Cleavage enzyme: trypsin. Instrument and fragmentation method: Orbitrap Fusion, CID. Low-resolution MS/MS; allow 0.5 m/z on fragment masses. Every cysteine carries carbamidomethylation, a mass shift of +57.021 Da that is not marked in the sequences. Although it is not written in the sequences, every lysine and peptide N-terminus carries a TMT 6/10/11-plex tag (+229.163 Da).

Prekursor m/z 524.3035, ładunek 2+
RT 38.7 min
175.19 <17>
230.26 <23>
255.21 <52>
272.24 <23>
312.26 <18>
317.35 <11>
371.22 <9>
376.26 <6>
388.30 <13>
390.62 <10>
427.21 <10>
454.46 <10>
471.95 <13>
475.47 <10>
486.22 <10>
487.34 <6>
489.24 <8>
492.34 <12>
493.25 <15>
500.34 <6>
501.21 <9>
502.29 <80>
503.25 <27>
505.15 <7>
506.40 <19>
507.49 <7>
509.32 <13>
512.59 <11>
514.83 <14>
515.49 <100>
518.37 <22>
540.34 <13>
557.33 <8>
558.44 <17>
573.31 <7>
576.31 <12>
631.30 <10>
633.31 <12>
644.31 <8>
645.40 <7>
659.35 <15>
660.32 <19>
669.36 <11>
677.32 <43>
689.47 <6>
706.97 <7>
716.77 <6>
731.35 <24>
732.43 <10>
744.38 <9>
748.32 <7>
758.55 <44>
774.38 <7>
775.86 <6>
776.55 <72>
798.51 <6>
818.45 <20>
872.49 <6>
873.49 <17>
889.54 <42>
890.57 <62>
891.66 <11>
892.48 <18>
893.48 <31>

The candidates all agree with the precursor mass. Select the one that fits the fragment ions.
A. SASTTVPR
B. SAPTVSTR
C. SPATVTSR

Candidate A: SASTTVPR. b and y ions with a match: 14 for A, 6 for B and 4 for C.

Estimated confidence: almost certain
Labelled peaks: 175.19 (y1) | 272.24 (y2) | 317.35 (b1) | 371.22 (y3) | 388.30 (b2) | 475.47 (b3) | 515.49 (precursor-H2O 2+) | 558.44 (b4-H2O) | 573.31 (y5) | 576.31 (b4) | 659.35 (b5-H2O) | 660.32 (y6) | 677.32 (b5) | 731.35 (y7) | 732.43 (y7 M+1) | 776.55 (b6) | 873.49 (b7)